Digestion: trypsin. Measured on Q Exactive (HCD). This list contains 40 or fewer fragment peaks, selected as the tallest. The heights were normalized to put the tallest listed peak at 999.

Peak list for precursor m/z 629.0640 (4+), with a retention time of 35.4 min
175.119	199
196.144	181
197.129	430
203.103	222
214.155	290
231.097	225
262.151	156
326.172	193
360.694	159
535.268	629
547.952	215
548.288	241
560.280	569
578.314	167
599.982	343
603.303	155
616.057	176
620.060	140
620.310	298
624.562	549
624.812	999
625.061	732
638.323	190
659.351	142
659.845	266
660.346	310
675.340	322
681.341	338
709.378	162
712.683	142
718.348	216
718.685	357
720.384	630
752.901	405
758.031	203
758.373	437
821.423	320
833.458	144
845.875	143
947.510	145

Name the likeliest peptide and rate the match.
QLTEEDGVHSVIEENIK(cam)C(cam)ISR (high)

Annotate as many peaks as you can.
175.119 y1 | 203.103 internal TE-CO | 214.155 a2 | 231.097 internal TE | 262.151 y2 | 326.172 b3-NH3 | 360.694 y5++ | 535.268 y4 | 547.952 y13+++ | 548.288 y13+++ 13C | 599.982 y15+++ | 603.303 y9++ | 624.562 parent-H2O++++ | 624.812 parent-NH3++++ | 625.061 parent-NH3++++ 13C | 638.323 y16+++ | 659.845 y10++ | 660.346 y10++ 13C | 681.341 y17+++ | 709.378 y11++ | 720.384 y5 | 752.901 y12++ | 758.031 y19+++ | 821.423 y13++ | 947.510 y7

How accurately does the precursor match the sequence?
Expected m/z 629.0630; deviation +1.6 ppm.

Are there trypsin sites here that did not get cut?
Zero.

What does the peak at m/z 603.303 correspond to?
The signal at m/z 603.303 is annotated y9++: the last 9 residues (EENIKCISR), charge 2+.